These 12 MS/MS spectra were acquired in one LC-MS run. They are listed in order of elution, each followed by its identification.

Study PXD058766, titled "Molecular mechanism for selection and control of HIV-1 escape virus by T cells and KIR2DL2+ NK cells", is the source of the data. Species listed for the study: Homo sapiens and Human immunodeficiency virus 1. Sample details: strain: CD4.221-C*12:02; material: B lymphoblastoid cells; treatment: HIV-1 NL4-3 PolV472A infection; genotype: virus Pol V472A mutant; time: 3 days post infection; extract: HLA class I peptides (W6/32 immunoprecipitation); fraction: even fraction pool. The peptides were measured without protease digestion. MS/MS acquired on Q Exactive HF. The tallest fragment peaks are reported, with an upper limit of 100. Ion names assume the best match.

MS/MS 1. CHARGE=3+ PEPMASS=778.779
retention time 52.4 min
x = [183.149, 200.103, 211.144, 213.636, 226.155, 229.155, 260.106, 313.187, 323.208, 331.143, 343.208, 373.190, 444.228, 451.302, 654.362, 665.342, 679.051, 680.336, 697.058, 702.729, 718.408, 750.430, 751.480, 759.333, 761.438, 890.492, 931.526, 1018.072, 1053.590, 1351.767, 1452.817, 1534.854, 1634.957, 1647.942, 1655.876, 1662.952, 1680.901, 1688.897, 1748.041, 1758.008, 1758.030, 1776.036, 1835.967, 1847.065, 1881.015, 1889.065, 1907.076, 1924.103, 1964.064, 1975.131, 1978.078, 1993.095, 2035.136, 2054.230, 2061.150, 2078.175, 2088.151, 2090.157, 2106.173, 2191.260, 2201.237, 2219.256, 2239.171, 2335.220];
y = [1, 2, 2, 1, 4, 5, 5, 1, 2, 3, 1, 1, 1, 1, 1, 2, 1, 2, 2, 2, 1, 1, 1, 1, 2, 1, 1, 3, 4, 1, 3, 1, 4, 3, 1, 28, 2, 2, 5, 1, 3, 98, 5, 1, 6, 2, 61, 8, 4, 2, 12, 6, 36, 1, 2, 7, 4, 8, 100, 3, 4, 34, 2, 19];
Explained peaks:
y2	229.155
b2	226.155
b3	323.208
b4	451.302
b12	1351.767
b13	1452.817
b15	1662.952
b16	1776.036
b17	1907.076
b18	2035.136
b18++	1018.072
b19	2106.173
b19++	1053.590
b20	2219.256
y2-H2O	211.144
b16-H2O	1758.030
b17-H2O	1889.065
b19-H2O	2088.151
b20-H2O	2201.237
a15	1634.957
a16	1748.041
a19	2078.175
a20	2191.260
int QA	200.103
int MQ	260.106
int QAL	313.187
int MQA	331.143
int LMQ	373.190
int LMQA	444.228
int PLLMQA	654.362
Best hit: KPPKPVSKMRMATPLLMQALP
P(correct): 99%
Lower-ranked matches: -
Calculated mass: 2333.3150 Da
Measured neutral mass: 2333.315 Da

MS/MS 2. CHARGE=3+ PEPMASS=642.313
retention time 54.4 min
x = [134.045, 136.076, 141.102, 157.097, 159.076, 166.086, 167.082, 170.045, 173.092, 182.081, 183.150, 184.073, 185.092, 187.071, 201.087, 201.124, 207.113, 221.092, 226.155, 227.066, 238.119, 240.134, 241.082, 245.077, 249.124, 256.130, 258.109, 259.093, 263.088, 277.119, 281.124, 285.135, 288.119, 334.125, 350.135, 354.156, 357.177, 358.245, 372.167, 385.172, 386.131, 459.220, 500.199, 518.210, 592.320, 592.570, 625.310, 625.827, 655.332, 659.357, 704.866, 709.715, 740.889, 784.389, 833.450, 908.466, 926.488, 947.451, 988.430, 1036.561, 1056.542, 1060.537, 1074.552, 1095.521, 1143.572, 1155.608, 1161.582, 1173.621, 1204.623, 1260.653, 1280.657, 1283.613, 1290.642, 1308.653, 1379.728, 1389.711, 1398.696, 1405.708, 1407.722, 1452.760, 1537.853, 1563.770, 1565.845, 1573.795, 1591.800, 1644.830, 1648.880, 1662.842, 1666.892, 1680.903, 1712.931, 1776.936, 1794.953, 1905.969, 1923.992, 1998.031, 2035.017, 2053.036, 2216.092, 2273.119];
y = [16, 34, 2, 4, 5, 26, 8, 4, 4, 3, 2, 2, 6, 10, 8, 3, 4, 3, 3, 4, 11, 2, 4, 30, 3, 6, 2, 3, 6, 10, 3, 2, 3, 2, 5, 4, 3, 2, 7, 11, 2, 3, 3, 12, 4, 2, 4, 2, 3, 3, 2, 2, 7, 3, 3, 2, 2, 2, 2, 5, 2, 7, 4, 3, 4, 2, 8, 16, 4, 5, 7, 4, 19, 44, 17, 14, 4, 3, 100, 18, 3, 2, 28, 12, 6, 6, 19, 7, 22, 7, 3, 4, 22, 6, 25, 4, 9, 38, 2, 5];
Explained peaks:
y1	134.045
y2	263.088
y3	334.125
y5	518.210
b3	372.167
b6	784.389
b7	947.451
b8	1060.537
b9	1161.582
b10	1308.653
b11	1407.722
b13	1591.800
b14	1662.842
y2-H2O	245.077
y5-H2O	500.199
b3-H2O	354.156
b9-H2O	1143.572
b10-H2O	1290.642
b11-H2O	1389.711
b13-H2O	1573.795
b14-H2O	1644.830
a2	207.113
a10	1280.657
a11	1379.728
int PS-CO	157.097
int SA	159.076
int PS-H2O	167.082
int AE-CO	173.092
int PS	185.092
int AE	201.087
int PSA-H2O	238.119
int TF	249.124
int PSA	256.130
int FH	285.135
int SAE	288.119
int PSAE	385.172
immonium Y	136.076
Best hit: SFHKFHYLTFVPSAED
P(correct): 99%
Lower-ranked matches: -
Calculated mass: 1923.9155 Da
Measured neutral mass: 1923.917 Da
Probable co-eluting peptide: KTKPIWTRNPDDITQEEYGEF, charge 4, m/z 642.57; its peaks: y1 166.086, b3 358.245, b12 1452.760, b13 1565.845, b14 1666.892, b15 1794.953, b16 1923.992, b17 2053.036, b18 2216.092, b19 2273.119

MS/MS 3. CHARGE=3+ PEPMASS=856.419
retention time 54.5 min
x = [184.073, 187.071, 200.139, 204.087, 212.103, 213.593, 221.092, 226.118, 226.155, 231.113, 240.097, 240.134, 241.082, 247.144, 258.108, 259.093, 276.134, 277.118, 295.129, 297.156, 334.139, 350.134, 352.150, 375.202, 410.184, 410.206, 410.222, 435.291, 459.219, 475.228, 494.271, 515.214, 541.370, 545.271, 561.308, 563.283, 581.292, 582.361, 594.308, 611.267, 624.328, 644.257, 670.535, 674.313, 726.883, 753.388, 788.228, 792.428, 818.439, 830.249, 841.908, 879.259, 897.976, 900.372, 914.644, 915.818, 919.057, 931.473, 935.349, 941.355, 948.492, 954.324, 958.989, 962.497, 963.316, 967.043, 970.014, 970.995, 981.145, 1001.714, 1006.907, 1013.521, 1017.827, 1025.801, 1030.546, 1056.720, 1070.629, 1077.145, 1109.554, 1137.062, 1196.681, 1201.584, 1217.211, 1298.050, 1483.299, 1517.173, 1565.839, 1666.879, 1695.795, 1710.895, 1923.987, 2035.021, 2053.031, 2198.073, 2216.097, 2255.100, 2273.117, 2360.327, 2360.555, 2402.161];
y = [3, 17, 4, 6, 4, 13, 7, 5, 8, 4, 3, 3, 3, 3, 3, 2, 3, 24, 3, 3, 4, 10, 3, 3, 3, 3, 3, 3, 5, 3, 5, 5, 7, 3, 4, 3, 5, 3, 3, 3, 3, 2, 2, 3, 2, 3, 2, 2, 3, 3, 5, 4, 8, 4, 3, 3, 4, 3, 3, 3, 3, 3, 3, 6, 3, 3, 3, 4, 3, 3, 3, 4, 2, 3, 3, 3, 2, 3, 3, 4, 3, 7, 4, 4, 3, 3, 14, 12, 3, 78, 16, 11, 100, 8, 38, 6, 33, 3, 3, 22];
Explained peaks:
y2	295.129
y3	352.150
y4	515.214
y5	644.257
b12++	726.883
b13	1565.839
b14	1666.879
b15++	897.976
b16	1923.987
b16++	962.497
b17	2053.031
b18	2216.097
b19	2273.117
b19++	1137.062
b20	2402.161
b20++	1201.584
y2-H2O	277.118
y3-H2O	334.139
b17-H2O	2035.021
b18-H2O	2198.073
b19-H2O	2255.100
int GE	187.071
int NP	212.103
int YG	221.092
int KP	226.155
int QE-H2O	240.097
int EE-H2O	241.082
int QE	258.108
int EE	259.093
int EYG	350.134
Best hit: KTKPIWTRNPDDITQEEYGEF
P(correct): 90%
Lower-ranked matches: -
Calculated mass: 2566.2340 Da
Measured neutral mass: 2566.235 Da

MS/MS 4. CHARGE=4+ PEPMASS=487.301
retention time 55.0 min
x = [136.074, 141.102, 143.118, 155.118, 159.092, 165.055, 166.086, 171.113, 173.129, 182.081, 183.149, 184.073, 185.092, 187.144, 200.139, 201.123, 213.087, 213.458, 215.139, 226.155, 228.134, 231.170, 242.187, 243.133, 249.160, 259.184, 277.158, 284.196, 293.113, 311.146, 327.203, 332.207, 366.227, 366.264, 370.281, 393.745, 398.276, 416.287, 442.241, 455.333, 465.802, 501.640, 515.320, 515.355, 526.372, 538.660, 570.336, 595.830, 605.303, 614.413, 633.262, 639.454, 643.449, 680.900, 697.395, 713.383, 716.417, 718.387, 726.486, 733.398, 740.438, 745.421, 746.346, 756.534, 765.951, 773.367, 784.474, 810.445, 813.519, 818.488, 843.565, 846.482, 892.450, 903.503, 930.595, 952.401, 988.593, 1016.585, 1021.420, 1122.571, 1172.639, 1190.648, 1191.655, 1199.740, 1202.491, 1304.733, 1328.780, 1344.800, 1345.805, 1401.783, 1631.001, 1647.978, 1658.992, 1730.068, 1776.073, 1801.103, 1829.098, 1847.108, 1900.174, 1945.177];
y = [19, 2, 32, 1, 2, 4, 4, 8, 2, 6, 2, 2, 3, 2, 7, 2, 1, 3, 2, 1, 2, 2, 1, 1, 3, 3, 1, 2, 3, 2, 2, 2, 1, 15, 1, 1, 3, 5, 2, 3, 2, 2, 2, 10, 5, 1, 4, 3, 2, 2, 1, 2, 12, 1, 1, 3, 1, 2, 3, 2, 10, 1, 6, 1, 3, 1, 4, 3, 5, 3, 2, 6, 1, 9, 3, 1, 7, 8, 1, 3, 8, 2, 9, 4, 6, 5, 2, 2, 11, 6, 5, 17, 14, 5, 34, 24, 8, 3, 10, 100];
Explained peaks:
y2	231.170
y4	416.287
y5	515.355
y6	643.449
y7	756.534
y8	843.565
y9	930.595
y9++	465.802
y15	1647.978
y16	1776.073
b2	171.113
b7	740.438
b8	903.503
b9	1016.585
b11	1190.648
b11++	595.830
b13++	716.417
b14++	765.951
b15	1658.992
b17	1829.098
y4-H2O	398.276
y12-NH3	1304.733
b3-H2O++	141.102
b11-H2O	1172.639
a2	143.118
a9	988.593
a15	1631.001
a17	1801.103
int GRLD	442.241
immonium Y	136.074
Best hit: GLKGRLDYLSSLKVKGLV
P(correct): 99%
Lower-ranked matches: -
Calculated mass: 1945.1724 Da
Measured neutral mass: 1945.175 Da

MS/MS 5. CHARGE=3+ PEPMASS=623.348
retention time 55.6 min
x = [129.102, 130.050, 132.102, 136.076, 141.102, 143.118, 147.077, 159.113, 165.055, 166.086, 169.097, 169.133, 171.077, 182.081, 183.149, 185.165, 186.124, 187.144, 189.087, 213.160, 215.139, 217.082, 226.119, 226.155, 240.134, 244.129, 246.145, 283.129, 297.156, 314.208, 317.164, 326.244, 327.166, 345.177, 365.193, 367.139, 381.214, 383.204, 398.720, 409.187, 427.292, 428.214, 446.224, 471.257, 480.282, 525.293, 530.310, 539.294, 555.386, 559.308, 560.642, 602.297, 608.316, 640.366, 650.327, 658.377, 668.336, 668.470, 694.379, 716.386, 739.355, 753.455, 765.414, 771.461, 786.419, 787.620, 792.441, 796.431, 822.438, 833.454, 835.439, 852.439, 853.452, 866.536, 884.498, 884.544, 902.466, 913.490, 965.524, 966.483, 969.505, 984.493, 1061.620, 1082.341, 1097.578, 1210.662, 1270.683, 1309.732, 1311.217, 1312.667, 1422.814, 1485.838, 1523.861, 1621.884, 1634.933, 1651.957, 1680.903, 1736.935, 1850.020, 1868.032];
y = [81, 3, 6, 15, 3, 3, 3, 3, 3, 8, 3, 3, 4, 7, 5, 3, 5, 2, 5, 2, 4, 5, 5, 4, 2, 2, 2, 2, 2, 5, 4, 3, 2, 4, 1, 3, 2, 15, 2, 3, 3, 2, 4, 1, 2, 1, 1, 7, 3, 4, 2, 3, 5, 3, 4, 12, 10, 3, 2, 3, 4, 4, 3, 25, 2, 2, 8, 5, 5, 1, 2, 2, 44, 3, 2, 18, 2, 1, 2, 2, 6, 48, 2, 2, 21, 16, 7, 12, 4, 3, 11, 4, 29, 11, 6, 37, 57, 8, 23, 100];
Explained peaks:
y1	132.102
y3	246.145
y4	383.204
y6	539.294
y7	668.336
y8	796.431
y8++	398.720
y9	853.452
y10	984.493
y11	1097.578
y12	1210.662
y13	1309.732
y14	1422.814
y15	1523.861
y16	1651.957
b2	217.082
b3	345.177
b4	446.224
b5	559.308
b6	658.377
b7	771.461
b8	884.544
b14	1485.838
b17	1736.935
y4-H2O	365.193
y7-H2O	650.327
y9-H2O	835.439
y10-H2O	966.483
y16-NH3	1634.933
b3-H2O	327.166
b4-H2O	428.214
b6-H2O	640.366
b7-H2O	753.455
b8-H2O	866.536
a2	189.087
parent	1868.032
int LV-CO	185.165
int GK	186.124
int TL-CO	187.144
int LV	213.160
int TL	215.139
int DK	244.129
int TLV	314.208
int MGK	317.164
int LVL	326.244
int TLVL	427.292
Best hit: TDKTLVLLMGKEGVHGGL
P(correct): 99%
Lower-ranked matches: -
Calculated mass: 1867.0237 Da
Measured neutral mass: 1867.022 Da

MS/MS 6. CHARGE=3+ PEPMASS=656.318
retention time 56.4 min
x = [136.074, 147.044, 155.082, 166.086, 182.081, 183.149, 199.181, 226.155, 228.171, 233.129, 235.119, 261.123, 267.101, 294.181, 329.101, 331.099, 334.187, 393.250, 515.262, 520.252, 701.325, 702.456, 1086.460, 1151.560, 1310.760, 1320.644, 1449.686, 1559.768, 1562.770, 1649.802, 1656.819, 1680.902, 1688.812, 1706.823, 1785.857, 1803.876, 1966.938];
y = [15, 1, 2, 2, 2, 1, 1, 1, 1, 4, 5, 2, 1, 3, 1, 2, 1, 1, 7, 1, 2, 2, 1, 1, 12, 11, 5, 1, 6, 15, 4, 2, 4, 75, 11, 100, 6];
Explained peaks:
y10	1320.644
y11	1449.686
y13	1649.802
y14	1706.823
y15	1803.876
b2	261.123
y14-H2O	1688.812
y15-H2O	1785.857
a2	233.129
parent	1966.938
int PG	155.082
immonium Y	136.074
Best hit: YPGSIEVRWFRNGQEE
P(correct): 90%
Lower-ranked matches: -
Calculated mass: 1965.9333 Da
Measured neutral mass: 1965.932 Da

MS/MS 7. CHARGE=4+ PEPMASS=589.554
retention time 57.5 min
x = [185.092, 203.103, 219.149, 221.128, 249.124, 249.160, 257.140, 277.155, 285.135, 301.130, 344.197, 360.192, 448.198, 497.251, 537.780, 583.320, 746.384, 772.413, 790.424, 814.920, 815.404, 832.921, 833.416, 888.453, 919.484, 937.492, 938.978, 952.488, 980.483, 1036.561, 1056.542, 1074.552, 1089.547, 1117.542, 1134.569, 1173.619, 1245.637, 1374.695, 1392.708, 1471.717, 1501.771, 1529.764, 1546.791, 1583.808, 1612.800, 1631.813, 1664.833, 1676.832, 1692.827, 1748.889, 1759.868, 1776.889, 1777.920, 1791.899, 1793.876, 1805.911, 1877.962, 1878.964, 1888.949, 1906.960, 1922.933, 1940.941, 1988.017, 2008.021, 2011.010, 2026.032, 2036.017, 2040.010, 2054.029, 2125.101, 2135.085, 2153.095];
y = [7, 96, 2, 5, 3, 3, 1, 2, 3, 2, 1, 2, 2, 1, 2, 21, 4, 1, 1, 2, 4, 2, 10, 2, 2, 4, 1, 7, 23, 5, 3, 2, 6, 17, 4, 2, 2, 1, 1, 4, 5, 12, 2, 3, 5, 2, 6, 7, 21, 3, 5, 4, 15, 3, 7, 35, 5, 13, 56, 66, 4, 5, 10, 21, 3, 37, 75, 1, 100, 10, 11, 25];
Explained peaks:
y2	203.103
b5	583.320
b6	746.384
b7	833.416
b8	980.483
b9	1117.542
b10	1245.637
b11	1392.708
b12	1529.764
b13	1692.827
b14	1805.911
b15	1906.960
b16	2054.029
b17	2153.095
y2-H2O	185.092
b7-H2O	815.404
b11-H2O	1374.695
b15-H2O	1888.949
b16-H2O	2036.017
b17-H2O	2135.085
a8	952.488
a9	1089.547
a12	1501.771
a13	1664.833
a14	1777.920
a15	1878.964
a16	2026.032
a17	2125.101
int TF-CO	221.128
int TF	249.124
int YL-CO	249.160
int FH-CO	257.140
int YL	277.155
int FH	285.135
int HY	301.130
int FVP	344.197
int FHY	448.198
Best hit: LPRTDYSFHKFHYLTFVPS
P(correct): 99%
Lower-ranked matches: -
Calculated mass: 2354.1848 Da
Measured neutral mass: 2354.187 Da

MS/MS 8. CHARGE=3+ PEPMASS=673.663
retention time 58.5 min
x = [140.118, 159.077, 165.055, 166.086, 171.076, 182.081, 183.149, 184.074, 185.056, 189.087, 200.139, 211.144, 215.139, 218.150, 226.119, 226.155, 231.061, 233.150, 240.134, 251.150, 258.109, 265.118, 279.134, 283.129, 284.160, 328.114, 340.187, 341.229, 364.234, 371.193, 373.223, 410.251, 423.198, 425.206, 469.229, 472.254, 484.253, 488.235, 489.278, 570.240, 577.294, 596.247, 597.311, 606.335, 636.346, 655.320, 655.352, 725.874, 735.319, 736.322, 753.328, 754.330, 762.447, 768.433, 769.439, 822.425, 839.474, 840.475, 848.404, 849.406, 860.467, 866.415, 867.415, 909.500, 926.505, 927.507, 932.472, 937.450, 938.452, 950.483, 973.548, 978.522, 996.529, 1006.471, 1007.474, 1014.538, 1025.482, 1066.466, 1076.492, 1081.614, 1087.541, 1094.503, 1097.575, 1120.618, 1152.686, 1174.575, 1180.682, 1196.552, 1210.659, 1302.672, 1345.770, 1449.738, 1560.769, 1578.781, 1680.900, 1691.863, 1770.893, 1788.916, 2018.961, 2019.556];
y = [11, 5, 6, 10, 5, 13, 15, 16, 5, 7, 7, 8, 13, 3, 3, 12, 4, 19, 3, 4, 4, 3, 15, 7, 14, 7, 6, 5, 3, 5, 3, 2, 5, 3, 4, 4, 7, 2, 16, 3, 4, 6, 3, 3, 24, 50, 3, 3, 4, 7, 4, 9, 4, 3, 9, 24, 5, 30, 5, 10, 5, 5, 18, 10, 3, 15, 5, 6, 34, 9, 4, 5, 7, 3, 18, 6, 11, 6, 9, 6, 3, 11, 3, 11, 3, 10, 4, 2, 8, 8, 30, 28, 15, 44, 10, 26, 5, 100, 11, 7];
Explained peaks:
y5	489.278
y6	636.346
y7	822.425
y8	950.483
y9	1087.541
y10	1174.575
y11	1302.672
y12	1449.738
y13	1578.781
y14	1691.863
y15	1788.916
b2	231.061
b3	328.114
b5	570.240
y5-NH3	472.254
y8-H2O	932.472
y13-H2O	1560.769
y15-H2O	1770.893
parent	2018.961
int PLE	340.187
Best hit: DDPLEFKSHQWFGASVR
P(correct): 99%
Lower-ranked matches: -
Calculated mass: 2017.9646 Da
Measured neutral mass: 2017.967 Da

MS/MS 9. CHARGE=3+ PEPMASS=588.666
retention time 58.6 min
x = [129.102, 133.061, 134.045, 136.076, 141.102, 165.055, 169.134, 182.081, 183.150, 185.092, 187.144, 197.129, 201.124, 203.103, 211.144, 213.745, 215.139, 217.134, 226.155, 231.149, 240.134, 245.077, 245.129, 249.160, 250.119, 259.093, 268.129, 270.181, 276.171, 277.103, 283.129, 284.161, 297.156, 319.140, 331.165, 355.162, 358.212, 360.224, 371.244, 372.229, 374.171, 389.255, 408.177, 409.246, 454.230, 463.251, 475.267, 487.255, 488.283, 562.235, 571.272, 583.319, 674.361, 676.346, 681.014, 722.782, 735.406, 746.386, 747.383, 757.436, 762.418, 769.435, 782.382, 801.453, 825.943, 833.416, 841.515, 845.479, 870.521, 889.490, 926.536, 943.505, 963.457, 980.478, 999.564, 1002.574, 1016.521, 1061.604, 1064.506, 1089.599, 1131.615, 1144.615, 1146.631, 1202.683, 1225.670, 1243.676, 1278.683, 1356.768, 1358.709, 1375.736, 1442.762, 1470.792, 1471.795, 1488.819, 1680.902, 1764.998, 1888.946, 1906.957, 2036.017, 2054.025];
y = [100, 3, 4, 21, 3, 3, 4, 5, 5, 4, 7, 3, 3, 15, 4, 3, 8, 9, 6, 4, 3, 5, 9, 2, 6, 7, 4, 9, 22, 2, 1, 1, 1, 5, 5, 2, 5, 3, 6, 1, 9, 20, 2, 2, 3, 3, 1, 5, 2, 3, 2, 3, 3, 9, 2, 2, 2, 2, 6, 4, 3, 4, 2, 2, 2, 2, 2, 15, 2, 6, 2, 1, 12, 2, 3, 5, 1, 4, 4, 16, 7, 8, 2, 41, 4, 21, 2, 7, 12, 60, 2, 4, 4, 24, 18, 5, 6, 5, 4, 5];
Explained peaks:
y1	133.061
y3	360.224
y4	488.283
y5	674.361
y7	889.490
y8	1002.574
y9	1131.615
y10	1278.683
y11	1375.736
y12	1488.819
b2	276.171
b3	389.255
b6	762.418
y11-NH3	1358.709
y12-NH3	1471.795
b3-H2O	371.244
b3-NH3	372.229
int IPF	358.212
int PFE	374.171
int IPFE	487.255
Best hit: FKIPFEISKWQKVN
P(correct): 99%
Lower-ranked matches: -
Calculated mass: 1762.9770 Da
Measured neutral mass: 1762.976 Da
Probable co-eluting peptide: LPRTDYSFHKFHYLTFVPS, charge 4, m/z 589.55; its peaks: y2 203.103, b2 211.144, b5 583.319, b6 746.386, b7 833.416, b8 980.478, b15 1906.957, b16 2054.025

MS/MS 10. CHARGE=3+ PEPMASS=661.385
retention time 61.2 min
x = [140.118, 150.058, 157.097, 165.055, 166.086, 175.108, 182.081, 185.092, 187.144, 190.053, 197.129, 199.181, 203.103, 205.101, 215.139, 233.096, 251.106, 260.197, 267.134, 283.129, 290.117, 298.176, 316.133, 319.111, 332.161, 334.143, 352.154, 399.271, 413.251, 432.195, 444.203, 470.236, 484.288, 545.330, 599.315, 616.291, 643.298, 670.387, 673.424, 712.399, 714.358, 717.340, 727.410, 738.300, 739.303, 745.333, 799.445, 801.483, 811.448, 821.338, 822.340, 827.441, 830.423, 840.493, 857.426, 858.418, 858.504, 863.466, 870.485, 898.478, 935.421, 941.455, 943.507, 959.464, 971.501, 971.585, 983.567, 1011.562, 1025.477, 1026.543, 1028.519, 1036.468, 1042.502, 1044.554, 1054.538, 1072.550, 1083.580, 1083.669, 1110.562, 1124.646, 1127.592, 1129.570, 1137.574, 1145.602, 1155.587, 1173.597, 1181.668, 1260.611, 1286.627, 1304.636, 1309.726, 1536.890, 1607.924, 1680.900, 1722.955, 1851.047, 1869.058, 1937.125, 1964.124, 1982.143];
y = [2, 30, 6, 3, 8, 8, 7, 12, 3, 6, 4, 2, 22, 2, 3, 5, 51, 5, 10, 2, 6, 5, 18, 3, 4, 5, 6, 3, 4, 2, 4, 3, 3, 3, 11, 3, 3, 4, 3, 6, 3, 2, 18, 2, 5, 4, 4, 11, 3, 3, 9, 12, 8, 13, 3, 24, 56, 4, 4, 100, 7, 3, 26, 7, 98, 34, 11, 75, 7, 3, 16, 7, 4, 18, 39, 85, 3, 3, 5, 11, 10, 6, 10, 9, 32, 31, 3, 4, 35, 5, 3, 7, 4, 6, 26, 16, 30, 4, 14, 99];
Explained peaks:
y2	260.197
y5	545.330
y6	673.424
y8	801.483
y9	858.504
y10	971.585
b2	185.092
b4	470.236
b6	714.358
b7	827.441
b8	898.478
b9	1011.562
b10	1124.646
b11	1181.668
b13	1309.726
b15	1536.890
b16	1607.924
b17	1722.955
b18	1851.047
y9-H2O	840.493
a2	157.097
a7	799.445
a8	870.485
a9	983.567
parent	1982.143
Best hit: SPERPFLAILGGAKVADKI
P(correct): 99%
Lower-ranked matches: -
Calculated mass: 1981.1360 Da
Measured neutral mass: 1981.133 Da

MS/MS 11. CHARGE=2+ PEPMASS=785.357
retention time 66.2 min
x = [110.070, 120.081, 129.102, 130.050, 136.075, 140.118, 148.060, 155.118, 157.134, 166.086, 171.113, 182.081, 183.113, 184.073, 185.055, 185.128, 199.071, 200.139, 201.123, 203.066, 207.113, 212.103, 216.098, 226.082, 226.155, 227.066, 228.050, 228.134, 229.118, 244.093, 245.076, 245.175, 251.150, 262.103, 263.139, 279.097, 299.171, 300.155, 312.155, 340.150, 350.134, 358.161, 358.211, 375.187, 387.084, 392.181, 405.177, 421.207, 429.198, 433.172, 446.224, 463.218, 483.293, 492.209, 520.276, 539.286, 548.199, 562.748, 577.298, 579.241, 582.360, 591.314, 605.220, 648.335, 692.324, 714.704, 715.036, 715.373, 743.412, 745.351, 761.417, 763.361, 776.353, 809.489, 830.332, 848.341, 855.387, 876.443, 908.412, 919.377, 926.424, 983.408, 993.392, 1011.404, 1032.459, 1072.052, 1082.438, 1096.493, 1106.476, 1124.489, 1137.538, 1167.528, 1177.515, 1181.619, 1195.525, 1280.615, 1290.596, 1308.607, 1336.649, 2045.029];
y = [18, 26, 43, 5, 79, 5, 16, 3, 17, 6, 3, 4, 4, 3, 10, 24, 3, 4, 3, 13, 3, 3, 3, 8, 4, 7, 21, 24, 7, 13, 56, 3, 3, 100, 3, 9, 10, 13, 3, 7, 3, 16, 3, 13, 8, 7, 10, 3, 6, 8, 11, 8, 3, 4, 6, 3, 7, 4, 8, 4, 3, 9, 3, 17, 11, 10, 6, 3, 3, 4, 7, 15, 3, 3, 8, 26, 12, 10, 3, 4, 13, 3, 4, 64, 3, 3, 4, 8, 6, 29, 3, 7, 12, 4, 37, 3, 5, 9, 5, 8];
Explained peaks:
y1	148.060
y2	262.103
y3	375.187
y4	446.224
y10	1137.538
b2	199.071
b4	433.172
b5	548.199
b6	605.220
b8	848.341
b9	1011.404
b10	1124.489
b10++	562.748
b11	1195.525
b12	1308.607
y1-H2O	130.050
y2-H2O	244.093
y2-NH3	245.076
y3-NH3	358.161
y4-NH3	429.198
b8-H2O	830.332
b9-H2O	993.392
b10-H2O	1106.476
b11-H2O	1177.515
b12-H2O	1290.596
a4	405.177
a9	983.408
a10	1096.493
a11	1167.528
a12	1280.615
parent-H2O++	776.353
int IA-CO	157.134
int IA	185.128
int LN-CO	200.139
int LN	228.134
int YD	279.097
int ALN	299.171
int AYD	350.134
int DYI	392.181
int DYIA	463.218
int KDYI	520.276
immonium Y	136.075
Best hit: (-17.03)-QSAYDGKDYIALNE
P(correct): 99%
Lower-ranked matches: -
Calculated mass: 1568.6995 Da
Measured neutral mass: 1568.699 Da

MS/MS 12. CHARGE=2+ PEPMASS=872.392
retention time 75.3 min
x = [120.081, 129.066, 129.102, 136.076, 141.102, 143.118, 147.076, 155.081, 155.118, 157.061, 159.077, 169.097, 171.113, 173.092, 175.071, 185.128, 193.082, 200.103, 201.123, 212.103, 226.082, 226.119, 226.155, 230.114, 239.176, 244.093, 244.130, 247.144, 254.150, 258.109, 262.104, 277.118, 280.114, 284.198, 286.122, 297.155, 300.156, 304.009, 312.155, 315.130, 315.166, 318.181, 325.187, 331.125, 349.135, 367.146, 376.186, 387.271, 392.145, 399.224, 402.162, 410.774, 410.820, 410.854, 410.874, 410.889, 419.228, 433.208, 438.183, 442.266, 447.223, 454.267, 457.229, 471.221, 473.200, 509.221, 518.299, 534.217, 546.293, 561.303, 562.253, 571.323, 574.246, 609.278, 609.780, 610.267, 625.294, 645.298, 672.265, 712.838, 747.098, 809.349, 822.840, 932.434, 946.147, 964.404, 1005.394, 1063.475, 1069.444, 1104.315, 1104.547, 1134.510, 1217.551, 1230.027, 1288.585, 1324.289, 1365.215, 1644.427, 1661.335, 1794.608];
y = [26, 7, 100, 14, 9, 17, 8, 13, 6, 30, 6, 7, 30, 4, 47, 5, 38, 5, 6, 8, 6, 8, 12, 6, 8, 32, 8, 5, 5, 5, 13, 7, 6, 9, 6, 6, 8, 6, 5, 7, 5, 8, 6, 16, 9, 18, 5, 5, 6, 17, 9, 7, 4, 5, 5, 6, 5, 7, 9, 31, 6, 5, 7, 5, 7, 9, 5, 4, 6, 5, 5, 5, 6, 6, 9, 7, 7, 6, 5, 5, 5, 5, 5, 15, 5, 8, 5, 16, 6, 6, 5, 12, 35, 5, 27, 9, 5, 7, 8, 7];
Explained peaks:
y2	193.082
y3	280.114
y4	367.146
y5	438.183
y6	509.221
y7	610.267
y11	1069.444
b2	171.113
b3	284.198
b4	399.224
b5	546.293
b8	932.434
b9	1063.475
b10	1134.510
y2-H2O	175.071
y3-H2O	262.104
y4-H2O	349.135
b11-H2O	1217.551
b12-H2O	1288.585
a2	143.118
a5	518.299
int AAS-H2O	212.103
int ATA-H2O	226.119
int AAS	230.114
int ATA	244.130
int ALD	300.156
int ATAA	315.166
int LDF	376.186
int DFE	392.145
int ALDF	447.223
int FEQE	534.217
immonium F	120.081
Best hit: VALDFEQEMATAASSSS
P(correct): 99%
Lower-ranked matches: -
Calculated mass: 1742.7669 Da
Measured neutral mass: 1742.769 Da